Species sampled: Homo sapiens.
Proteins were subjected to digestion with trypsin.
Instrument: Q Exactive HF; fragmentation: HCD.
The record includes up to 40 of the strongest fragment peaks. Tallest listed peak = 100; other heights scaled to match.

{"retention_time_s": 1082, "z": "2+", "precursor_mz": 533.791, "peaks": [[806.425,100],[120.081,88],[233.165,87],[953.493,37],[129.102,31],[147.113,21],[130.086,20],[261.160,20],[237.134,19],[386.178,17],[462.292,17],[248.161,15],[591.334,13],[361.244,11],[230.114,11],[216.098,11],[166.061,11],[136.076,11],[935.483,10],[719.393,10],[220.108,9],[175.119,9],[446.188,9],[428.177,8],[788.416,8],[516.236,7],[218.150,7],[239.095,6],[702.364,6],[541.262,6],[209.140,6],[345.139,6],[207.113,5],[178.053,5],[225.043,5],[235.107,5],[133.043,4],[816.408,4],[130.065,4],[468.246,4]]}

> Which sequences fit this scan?
  IFSQETLTK: 0.90

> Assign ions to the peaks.
806.425,y7
120.081,imm(F)
233.165,a2
953.493,y8
129.102,y1-H2O
147.113,y1
130.086,y1-NH3
261.160,b2
462.292,y4
248.161,y2
591.334,y5
361.244,y3
216.098,internal SQ
935.483,y8-H2O
719.393,y6
446.188,internal SQET
788.416,y7-H2O
702.364,y6-NH3
345.139,internal SQE
207.113,internal FS-CO
235.107,internal FS
468.246,y8-H2O++

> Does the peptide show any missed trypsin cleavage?
Missed cleavages: none.

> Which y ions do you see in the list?
y1, y2, y3, y4, y5, y6, y7 and y8.

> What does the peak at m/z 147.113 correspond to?
The ion y1 accounts for m/z 147.113: the last residue (K), charge 1+.

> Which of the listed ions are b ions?
b2.